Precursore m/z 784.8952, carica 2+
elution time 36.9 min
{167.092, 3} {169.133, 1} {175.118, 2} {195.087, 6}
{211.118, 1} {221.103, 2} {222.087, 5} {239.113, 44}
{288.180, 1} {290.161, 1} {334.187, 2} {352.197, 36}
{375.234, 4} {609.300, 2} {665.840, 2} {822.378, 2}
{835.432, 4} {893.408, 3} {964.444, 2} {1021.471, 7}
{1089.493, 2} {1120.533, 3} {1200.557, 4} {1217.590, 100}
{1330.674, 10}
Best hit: THIPVGAASMNDISR
Assignment confidence: 0.99
Molecular formula: C65H109N21O22S | Theoretical neutral mass: 1567.7777 Da | Matched intensity: 91% | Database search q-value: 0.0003 | Residues whose order the peaks leave open: T1-H2, S9-D12, I13-S14
Interpreted peaks: {"175.118": "y1+", "211.118": "a2+", "221.103": "b2-H2O+", "239.113": "b2+", "334.187": "b3-H2O+", "352.197": "b3+", "375.234": "y3+", "609.300": "y12++", "665.840": "y13++", "822.378": "y7+", "893.408": "y8+", "964.444": "y9+", "1021.471": "y10+", "1120.533": "y11+", "1200.557": "y12-NH3+", "1217.590": "y12+", "1330.674": "y13+"}

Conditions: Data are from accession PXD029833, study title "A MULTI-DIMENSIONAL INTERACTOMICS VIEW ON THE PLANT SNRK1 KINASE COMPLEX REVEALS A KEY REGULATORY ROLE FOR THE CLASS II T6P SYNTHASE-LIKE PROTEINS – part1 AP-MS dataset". Species sampled: Arabidopsis thaliana. Proteins were proteolysed with trypsin.